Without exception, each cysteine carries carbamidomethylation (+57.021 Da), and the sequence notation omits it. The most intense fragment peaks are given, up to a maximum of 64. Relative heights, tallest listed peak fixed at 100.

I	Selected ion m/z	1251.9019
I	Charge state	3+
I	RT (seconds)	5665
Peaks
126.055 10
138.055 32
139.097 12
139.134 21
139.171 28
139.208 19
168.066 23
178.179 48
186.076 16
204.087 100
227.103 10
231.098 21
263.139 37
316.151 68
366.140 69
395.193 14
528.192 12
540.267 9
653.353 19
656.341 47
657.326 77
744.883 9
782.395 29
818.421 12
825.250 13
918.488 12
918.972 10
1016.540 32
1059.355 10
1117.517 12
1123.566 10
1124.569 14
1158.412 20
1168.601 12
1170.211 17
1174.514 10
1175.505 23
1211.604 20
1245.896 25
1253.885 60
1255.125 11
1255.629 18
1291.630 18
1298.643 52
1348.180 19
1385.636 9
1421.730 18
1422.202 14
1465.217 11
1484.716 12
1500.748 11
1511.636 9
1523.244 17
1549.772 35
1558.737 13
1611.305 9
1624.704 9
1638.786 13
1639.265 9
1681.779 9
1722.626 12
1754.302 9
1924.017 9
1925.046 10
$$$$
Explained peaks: y12²⁺ = 744.883 | y13²⁺ = 818.421 | y15²⁺ = 918.488 | y17²⁺ = 1016.540 | y19²⁺ = 1124.569 | y21²⁺ = 1211.604 | y22²⁺ = 1255.125 | y23²⁺ = 1298.643 | y24²⁺ = 1348.180 | y25²⁺ = 1421.730 | y26²⁺ = 1465.217 | y30²⁺ = 1681.779 | b8 = 825.250 | b10 = 1059.355 | b11 = 1158.412 | b17 = 1722.626 | precursor-H2O³⁺ = 1245.896 | y22²⁺ 13C = 1255.629
Rank 1: SCGSSCADSFVSSSSSQ(deam)PVSIFSTSQVHDLIFWR
Confidence: likely
Lower-ranked matches: SCGSSCADSFVSSSSSQ(deam)PVSLFSTSQVHDLIFWR (long shot)
The I/L forms fit the peaks equally well.
Neutral mass: 3752.684 Da

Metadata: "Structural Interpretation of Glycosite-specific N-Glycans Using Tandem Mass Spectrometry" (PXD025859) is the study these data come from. Experimental condition: organism: Mus musculus; material: brain; treatment: sialidase. The peptides come from proteins digested with trypsin. Fragment spectra were generated by HCD and measured on Orbitrap Fusion Lumos.